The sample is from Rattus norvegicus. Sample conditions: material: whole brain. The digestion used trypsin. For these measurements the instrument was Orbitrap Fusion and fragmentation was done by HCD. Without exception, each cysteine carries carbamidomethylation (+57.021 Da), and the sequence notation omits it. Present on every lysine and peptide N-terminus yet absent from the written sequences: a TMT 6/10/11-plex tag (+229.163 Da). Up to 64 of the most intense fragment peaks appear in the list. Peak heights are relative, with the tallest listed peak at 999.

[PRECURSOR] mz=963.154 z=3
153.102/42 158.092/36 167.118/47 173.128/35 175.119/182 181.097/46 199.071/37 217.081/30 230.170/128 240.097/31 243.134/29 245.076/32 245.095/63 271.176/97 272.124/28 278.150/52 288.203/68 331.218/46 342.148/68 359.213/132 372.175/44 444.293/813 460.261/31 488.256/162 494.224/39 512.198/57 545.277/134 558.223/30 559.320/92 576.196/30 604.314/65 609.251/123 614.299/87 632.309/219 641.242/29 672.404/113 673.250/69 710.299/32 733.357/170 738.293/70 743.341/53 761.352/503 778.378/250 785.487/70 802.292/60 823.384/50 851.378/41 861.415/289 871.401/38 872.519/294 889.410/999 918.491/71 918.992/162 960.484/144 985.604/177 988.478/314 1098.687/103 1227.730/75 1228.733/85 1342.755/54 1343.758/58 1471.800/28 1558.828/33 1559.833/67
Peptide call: EEGSEQVPPM[Oxidation]SEDELISIIDGVLR
Confidence: 0.99
Mods: oxidation on M10
Molecular formula: C120[13C]4H204N29[15N]O46S
Theoretical neutral mass: 2886.4371 Da
Backbone bonds with an ion: 20 of 23
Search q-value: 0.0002
From protein: Multiple coagulation factor deficiency protein 2 homolog (Mcfd2, Q8K5B3)
Location: 102-125
Neutral mass: 2886.440 Da
Order not fixed by the main ion series: P8-M10, G21-V22
Identified fragments: 175.119 y1, 288.203 y2, 444.293 y4, 559.320 y5, 672.404 y6, 785.487 y7, 872.519 y8, 985.604 y9, 1098.687 y10, 1227.730 y11, 1342.755 y12, 1471.800 y13, 1558.828 y14, 359.213 b1, 488.256 b2, 545.277 b3, 632.309 b4, 761.352 b5, 889.410 b6, 988.478 b7, 158.092 y1-NH3, 271.176 y2-NH3, 614.299 b4-H2O, 743.341 b5-H2O, 871.401 b6-H2O, 331.218 a1, 460.261 a2, 604.314 a4, 733.357 a5, 861.415 a6, 960.484 a7, 199.071 internal SE-H2O, 217.081 internal SE, 243.134 internal EL, 245.076 internal ED, 245.095 internal PM[Oxidation], 272.124 internal DGV, 342.148 internal PPM[Oxidation], 558.223 internal PPM[Oxidation]SE, 576.196 internal PM[Oxidation]SED, 673.250 internal PPM[Oxidation]SED, 230.170 whole tag, 1228.733 y11 isotope, 1343.758 y12 isotope